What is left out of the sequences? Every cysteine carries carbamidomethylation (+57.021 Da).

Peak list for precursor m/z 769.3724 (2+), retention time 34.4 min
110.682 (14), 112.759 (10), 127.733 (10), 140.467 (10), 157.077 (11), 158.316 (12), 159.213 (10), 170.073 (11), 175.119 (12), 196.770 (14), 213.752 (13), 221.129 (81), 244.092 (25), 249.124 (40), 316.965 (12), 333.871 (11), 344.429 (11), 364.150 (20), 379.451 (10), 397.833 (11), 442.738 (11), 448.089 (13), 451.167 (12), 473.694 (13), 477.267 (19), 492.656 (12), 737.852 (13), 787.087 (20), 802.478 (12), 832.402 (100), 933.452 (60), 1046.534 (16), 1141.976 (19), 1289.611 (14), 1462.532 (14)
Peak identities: 832.402 -> y7, 221.129 -> a2, 933.452 -> y8, 249.124 -> b2, 244.092 -> int. DQ, 364.150 -> b3, 477.267 -> y4, 1046.534 -> y9, 1289.611 -> y11
Match: TFDQLTPEESKDK (99%)
Modifications: none | Elemental formula: C66H104N16O26 | Monoisotopic mass: 1536.7308 Da | Precursor mass error: -0.3 ppm | Explained intensity: 54% | Backbone bonds with an ion: 6 of 12 | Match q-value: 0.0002 | Source protein: EF-hand domain-containing protein (rcn3, A0A8C4DRV7) | Species: Dicentrarchus labrax | Neutral mass: 1536.730 Da | Stretches of unproven order: T1-F2, P7-E9, S10-K13

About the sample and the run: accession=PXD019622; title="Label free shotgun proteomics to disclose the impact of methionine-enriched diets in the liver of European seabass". The sample was obtained from Dicentrarchus labrax. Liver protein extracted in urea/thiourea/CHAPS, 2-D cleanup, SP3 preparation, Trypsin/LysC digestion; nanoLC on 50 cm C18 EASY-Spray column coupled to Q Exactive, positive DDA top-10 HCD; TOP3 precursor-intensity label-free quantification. Recorded for this sample: material: liver; time: 85 days of feeding. Proteins were cut into peptides with trypsin. Instrument for these spectra: Q Exactive.